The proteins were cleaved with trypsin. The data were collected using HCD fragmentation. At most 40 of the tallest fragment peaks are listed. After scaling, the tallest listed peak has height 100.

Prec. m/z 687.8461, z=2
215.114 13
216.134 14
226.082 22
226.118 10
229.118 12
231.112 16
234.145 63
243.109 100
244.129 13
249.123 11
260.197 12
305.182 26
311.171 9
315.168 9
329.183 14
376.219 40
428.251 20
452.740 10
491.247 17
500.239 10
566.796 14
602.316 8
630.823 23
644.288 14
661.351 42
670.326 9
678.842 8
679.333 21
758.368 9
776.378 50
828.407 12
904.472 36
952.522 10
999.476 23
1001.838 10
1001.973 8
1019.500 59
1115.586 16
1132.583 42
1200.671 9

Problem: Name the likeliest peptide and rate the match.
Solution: NGALDKDGLDAASK 99%

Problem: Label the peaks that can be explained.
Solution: 234.15 y2 | 305.18 y3 | 376.22 y4 | 491.25 y5 | 661.35 y7 | 776.38 y8 | 904.47 y9 | 452.74 y9^2 | 1019.50 y10 | 1132.58 y11 | 566.80 y11^2 | 602.32 y12^2 | 630.82 y13^2 | 243.11 b3 | 999.48 b10 | 500.24 b10^2 | 216.13 y2-H2O | 758.37 y8-H2O | 226.08 b3-NH3 | 215.11 a3 | 678.84 precursor-H2O^2 | 679.33 precursor-NH3^2 | 229.12 int LD | 244.13 int DK | 428.25 int ALDK